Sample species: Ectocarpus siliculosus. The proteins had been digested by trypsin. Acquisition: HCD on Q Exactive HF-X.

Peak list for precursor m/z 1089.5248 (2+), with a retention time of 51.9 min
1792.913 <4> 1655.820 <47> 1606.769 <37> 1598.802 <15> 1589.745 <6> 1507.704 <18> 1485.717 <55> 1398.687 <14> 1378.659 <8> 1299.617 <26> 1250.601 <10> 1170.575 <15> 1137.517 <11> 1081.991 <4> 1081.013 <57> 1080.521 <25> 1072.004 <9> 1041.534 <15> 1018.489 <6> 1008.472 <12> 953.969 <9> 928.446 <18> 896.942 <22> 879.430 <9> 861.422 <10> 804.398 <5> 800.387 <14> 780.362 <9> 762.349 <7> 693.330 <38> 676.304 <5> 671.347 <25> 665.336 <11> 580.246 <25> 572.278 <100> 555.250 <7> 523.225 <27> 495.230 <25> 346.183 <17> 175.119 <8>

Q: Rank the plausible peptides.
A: AAENHGISVEELQEVPEGNR 99%

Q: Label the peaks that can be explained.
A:
m/z 175.119: y1
m/z 346.183: y3
m/z 495.230: a5
m/z 523.225: b5
m/z 555.250: y5-NH3
m/z 572.278: y5
m/z 580.246: b6
m/z 665.336: a7
m/z 671.347: y6
m/z 676.304: b7-NH3
m/z 693.330: b7
m/z 762.349: b8-H2O
m/z 780.362: b8
m/z 800.387: y7
m/z 861.422: b9-H2O
m/z 879.430: b9
m/z 896.942: y16^2
m/z 928.446: y8
m/z 953.969: y17^2
m/z 1008.472: b10
m/z 1018.489: y18^2
m/z 1041.534: y9
m/z 1080.521: precursor-H2O^2
m/z 1081.013: precursor-NH3^2
m/z 1137.517: b11
m/z 1170.575: y10
m/z 1250.601: b12
m/z 1299.617: y11
m/z 1378.659: b13
m/z 1398.687: y12
m/z 1485.717: y13
m/z 1507.704: b14
m/z 1589.745: b15-NH3
m/z 1598.802: y14
m/z 1606.769: b15
m/z 1655.820: y15